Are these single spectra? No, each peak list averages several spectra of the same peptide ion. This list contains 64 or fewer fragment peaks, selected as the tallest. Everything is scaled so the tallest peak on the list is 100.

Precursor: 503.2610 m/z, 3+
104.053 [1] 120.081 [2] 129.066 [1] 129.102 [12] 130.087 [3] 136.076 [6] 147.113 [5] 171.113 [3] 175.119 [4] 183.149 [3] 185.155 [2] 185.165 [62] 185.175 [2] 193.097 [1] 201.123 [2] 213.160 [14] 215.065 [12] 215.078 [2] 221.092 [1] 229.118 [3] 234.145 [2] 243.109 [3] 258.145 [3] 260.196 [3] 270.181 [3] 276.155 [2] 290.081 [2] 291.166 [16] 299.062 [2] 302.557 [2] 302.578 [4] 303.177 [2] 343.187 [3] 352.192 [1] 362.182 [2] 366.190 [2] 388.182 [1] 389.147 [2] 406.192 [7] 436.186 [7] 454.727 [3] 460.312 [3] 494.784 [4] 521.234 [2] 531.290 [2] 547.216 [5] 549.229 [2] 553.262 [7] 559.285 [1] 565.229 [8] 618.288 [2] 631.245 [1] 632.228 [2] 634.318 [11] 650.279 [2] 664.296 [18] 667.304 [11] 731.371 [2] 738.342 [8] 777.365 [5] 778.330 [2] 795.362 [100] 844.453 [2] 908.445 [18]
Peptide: VGGMRVLGANFDGSK
How sure: 99%
Mods: none | Elemental formula: C64H106N20O20S | Explained intensity: 66% | From protein: Catalase-peroxidase (katG, P13029) | Species: Escherichia coli | Order not shown by the fragments: V1-V6
Marked peaks:
- y1, 147.11
- y2, 234.15
- y3, 291.17
- y4, 406.19
- y5, 553.26
- y6, 667.30
- y7, 738.34
- y8, 795.36
- y9, 908.45
- y9++, 454.73
- y1-NH3, 130.09
- y4-H2O, 388.18
- y6-NH3, 650.28
- y8-NH3, 778.33
- a2, 129.10
- internal GA, 129.07
- internal LG, 171.11
- internal VL-CO, 185.17
- internal VL, 213.16
- internal GAN, 243.11
- internal VLG, 270.18
- immonium M, 104.05
- immonium F, 120.08

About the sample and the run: This sample is of Escherichia coli origin. Fragment ions were generated by HCD.